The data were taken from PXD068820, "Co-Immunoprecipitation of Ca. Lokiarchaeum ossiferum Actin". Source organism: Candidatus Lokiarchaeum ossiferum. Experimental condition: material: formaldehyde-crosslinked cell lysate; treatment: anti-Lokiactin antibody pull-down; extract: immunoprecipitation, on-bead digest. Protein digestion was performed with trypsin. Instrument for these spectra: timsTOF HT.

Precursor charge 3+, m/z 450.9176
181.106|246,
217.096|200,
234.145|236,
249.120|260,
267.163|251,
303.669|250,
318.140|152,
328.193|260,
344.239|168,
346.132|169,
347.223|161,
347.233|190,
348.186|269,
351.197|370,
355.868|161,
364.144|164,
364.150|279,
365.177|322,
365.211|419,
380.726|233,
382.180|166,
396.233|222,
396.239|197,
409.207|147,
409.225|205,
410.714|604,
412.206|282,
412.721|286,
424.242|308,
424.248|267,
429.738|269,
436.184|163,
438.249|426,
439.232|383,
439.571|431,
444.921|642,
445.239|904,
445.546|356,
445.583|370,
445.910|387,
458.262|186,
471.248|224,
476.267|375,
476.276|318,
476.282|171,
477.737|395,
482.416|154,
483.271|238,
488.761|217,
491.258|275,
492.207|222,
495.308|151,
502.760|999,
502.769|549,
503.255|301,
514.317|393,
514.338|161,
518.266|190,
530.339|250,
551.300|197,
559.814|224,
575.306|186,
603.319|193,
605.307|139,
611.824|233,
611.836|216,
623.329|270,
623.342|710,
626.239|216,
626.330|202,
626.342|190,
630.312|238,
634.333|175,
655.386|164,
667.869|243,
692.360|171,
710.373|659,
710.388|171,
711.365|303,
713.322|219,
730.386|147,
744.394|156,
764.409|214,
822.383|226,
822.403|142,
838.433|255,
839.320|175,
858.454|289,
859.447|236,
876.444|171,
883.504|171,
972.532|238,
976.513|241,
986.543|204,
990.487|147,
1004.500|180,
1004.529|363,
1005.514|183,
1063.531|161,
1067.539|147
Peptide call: RKLDQSFEISK
Confidence in the match: high, 99%
Competing matches: none
Modifications: none | Calculated monoisotopic mass: 1349.7303 Da | Error: +0.5 ppm | Bonds covered: 6 of 10 | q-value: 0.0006 | Protein match: OB domain-containing protein (NEF87_002662, A0ABY6HU33) | Position in protein: 154-164 | Stretches of unproven order: R1-D4, S10-K11
Peak labels:
- b8^2, 502.760
- parent-17^3, 445.239
- y5, 623.342
- y6, 710.373
- parent-18^3, 444.921
- y7-18^2, 410.714
- b8, 1004.529
- y4, 476.276
- b6-17, 711.365
- b7-17, 858.454
- int SFE, 364.150
- y7, 838.433
- y2, 234.145
- int QSFE, 492.207
- y3, 347.233
- y4-18, 458.262
- y6-18, 692.360
- b6-18, 710.388
- b4-18, 495.308